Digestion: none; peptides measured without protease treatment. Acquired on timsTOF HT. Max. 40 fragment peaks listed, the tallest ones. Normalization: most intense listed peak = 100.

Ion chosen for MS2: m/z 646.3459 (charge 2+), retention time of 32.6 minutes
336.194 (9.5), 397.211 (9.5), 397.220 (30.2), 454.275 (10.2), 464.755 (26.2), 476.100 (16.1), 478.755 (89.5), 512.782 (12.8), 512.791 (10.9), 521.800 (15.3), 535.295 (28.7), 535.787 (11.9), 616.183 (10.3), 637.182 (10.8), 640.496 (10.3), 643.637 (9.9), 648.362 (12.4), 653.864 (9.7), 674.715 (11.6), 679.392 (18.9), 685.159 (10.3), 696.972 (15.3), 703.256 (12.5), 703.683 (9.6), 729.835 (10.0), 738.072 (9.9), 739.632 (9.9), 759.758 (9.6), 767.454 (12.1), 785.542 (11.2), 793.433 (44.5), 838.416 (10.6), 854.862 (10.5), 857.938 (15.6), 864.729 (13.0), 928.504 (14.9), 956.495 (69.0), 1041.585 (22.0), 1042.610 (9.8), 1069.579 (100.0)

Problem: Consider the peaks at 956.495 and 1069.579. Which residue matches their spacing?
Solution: The residue mass of leucine or isoleucine (L/I) is 113.084, which matches the gap of 113.084.

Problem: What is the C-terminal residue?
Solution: G (glycine).

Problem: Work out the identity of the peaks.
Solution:
336.194	y3
397.220	b7(2+)
454.275	b4
478.755	b8(2+)
535.295	b9(2+)
679.392	b6
793.433	b7
838.416	y7
928.504	a8
956.495	b8
1041.585	a9
1069.579	b9

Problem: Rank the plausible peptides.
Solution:
#1 SPLRPQNYLFG (99%)

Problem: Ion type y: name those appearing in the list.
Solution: y3 and y7.

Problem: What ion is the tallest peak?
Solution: The ion observed at m/z 1069.579 is b9. It represents the first 9 residues (SPLRPQNYL), charge 1+.